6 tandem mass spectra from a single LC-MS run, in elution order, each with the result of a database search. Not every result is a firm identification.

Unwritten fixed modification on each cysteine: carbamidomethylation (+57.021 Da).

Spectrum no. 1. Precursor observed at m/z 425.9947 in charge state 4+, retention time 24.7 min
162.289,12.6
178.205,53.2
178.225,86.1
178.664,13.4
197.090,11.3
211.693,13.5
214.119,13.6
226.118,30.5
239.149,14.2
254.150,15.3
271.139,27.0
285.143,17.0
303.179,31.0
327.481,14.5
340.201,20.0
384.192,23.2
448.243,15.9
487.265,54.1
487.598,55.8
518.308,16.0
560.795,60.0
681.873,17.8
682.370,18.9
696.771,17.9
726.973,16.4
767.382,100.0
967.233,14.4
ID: IKPK[+114.0429]PQKPTHEQR (likely, 70%) / IK[+114.0429]PKPQKPTHEQR (unlikely, 30%)
Fragment matches for the first candidate: 226.12 -> PQ internal, 285.14 -> y4++, 303.18 -> y2, 340.20 -> PK[+114.0429] internal, 384.19 -> y6++, 448.24 -> y7++, 487.27 -> y11+++, 487.60 -> y11+++ iso1, 560.80 -> y9++, 681.87 -> y10++, 682.37 -> y10++ iso1, 767.38 -> y6

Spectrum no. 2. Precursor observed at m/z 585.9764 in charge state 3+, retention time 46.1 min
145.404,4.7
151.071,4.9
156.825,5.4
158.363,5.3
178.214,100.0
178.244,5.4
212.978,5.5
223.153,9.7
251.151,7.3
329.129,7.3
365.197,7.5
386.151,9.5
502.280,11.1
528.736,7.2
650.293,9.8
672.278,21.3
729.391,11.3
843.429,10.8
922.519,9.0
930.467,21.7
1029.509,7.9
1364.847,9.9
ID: HIYAK[+114.0429]VSGGPSLEQR (probable, 90%)
Theoretical neutral mass: 1754.9064 Da | Explained intensity: 23% | Bond coverage: 4 of 14 | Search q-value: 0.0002 | Order taken from the database: H1-I2, Y3-V6, P10-R15
Fragment matches: 223.15 -> a2, 251.15 -> b2, 365.20 -> y6++, 729.39 -> y6, 843.43 -> y8, 930.47 -> y9

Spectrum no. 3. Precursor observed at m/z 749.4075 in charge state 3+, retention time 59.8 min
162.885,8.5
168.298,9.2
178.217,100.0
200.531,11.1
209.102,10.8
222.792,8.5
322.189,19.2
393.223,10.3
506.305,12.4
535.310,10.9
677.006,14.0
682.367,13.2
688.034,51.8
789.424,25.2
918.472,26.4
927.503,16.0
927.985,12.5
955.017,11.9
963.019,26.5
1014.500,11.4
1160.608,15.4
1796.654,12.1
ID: LAHALLHTQTK[+114.0429]EGMELLAR (probable, 90%)
Theoretical neutral mass: 2245.2001 Da | Explained intensity: 46% | Bond coverage: 7 of 18 | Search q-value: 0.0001 | Order taken from the database: L1-A2, L6-T10, G13-R19
Fragment matches: 322.19 -> b3, 393.22 -> b4, 506.31 -> b5, 688.03 -> y17+++, 789.42 -> y7, 918.47 -> y8, 927.50 -> y15++, 963.02 -> y16++, 1160.61 -> y9

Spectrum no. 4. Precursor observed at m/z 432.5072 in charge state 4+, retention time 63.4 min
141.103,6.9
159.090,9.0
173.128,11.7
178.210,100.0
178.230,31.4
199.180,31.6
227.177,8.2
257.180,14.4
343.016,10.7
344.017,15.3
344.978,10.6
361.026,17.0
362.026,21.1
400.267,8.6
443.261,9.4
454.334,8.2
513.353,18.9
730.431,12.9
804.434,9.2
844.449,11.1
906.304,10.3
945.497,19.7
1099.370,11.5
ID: LISLK[+114.0429]ITDTDIRPK (probable, 90%)
Theoretical neutral mass: 1725.9989 Da | Explained intensity: 30% | Bond coverage: 5 of 13 | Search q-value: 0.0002 | Order taken from the database: S3-I6, D8-D10, R12-K14
Fragment matches: 199.18 -> a2, 227.18 -> b2, 257.18 -> y4++, 400.27 -> y3, 443.26 -> SLK[+114.0429] internal, 513.35 -> y4, 844.45 -> y7, 945.50 -> y8

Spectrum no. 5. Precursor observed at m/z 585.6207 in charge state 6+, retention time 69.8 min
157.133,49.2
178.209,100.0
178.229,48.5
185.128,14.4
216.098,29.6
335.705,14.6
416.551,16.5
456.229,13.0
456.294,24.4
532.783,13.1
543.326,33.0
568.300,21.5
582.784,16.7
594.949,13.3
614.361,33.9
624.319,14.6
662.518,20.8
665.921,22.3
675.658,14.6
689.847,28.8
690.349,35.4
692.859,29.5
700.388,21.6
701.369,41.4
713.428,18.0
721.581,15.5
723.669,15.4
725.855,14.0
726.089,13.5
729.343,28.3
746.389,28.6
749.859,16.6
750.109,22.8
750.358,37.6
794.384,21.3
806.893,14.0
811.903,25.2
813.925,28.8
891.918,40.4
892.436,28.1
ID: ALTNLPHTDFTLCK[+114.0429]CMIDQAHQEERPIR (probable, 90%)
Theoretical neutral mass: 3507.6810 Da | Explained intensity: 30% | Bond coverage: 9 of 27 | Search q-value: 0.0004 | Order taken from the database: A1-L2, T3-C13, D18-Q19, H21-E23, E24-R28
Fragment matches: 157.13 -> a2, 185.13 -> b2, 335.71 -> y5++, 532.78 -> y8++, 568.30 -> y9++, 582.78 -> precursor-NH3^6, 594.95 -> y14+++, 675.66 -> y15+++, 689.85 -> y11++, 690.35 -> y11++ iso1, 746.39 -> y12++, 811.90 -> y13++, 891.92 -> y14++

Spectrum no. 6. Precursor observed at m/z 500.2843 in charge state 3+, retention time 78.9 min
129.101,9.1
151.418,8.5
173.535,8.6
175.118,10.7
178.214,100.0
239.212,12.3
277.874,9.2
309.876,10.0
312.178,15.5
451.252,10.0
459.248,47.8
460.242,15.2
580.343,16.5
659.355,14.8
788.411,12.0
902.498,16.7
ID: ELK[+114.0429]LLESIFHR (confident, 99%)
Theoretical neutral mass: 1497.8304 Da | Explained intensity: 40% | Bond coverage: 6 of 10 | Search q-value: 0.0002 | Order taken from the database: E1-L4, S7-I8
Fragment matches: 175.12 -> y1, 312.18 -> y2, 451.25 -> y7++, 459.25 -> y3, 580.34 -> b4-H2O, 659.36 -> y5, 788.41 -> y6

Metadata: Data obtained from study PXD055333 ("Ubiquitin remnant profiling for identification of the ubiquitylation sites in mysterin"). This one is from Homo sapiens. Conditions of this sample: strain: HEK293T; material: cells; genotype: mysterin RING finger and RZ finger mutant (H4014N/H4509A) overexpression; extract: K-ε-GG ubiquitin remnant peptide enrichment. The proteins were cleaved with trypsin. Instrument: Orbitrap Fusion Lumos, HCD.